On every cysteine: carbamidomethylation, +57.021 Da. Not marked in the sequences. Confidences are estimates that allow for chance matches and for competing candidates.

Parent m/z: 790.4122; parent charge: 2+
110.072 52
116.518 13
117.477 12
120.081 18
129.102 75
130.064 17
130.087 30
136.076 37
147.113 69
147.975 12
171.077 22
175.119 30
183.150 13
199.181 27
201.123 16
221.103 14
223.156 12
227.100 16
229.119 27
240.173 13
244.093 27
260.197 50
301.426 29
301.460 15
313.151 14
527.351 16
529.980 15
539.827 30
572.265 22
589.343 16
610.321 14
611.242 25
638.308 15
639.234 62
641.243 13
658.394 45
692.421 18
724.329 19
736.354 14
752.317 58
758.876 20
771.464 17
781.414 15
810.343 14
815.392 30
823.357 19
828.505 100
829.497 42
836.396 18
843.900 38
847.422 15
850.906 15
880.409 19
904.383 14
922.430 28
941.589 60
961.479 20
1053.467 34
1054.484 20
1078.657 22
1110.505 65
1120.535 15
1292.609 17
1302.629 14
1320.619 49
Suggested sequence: GADEEHLGIMGPIIK (99%)
Modifications: none
Bond coverage: 10 of 14
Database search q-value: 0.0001
Source protein: ferroxidase (hephl1a, X1WD76)
Protein's organism: Danio rerio
Measured neutral mass: 1578.810 Da
Stretches of unproven order: G1-D3, P12-I13
Fragment assignments: 110.072 = imm H, 129.102 = y_1-H2O, 130.087 = y_1-NH3, 147.113 = y_1, 244.093 = b_3, 260.197 = y_2, 527.351 = y_5, 539.827 = y_10++, 611.242 = a_6, 639.234 = b_6, 658.394 = y_6, 724.329 = a_7, 752.317 = b_7, 771.464 = y_7, 781.414 = p-H2O++, 828.505 = y_8, 922.430 = b_9, 941.589 = y_9, 1053.467 = b_10, 1078.657 = y_10, 1110.505 = b_11, 1302.629 = b_13-H2O, 1320.619 = b_13

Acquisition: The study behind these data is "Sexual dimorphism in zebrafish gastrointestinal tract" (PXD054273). The sample material stems from Danio rerio. Sample details: material: gastrointestinal tract. Enzymatic digestion was performed using trypsin. For these measurements the instrument was Q Exactive HF and fragmentation was done by HCD.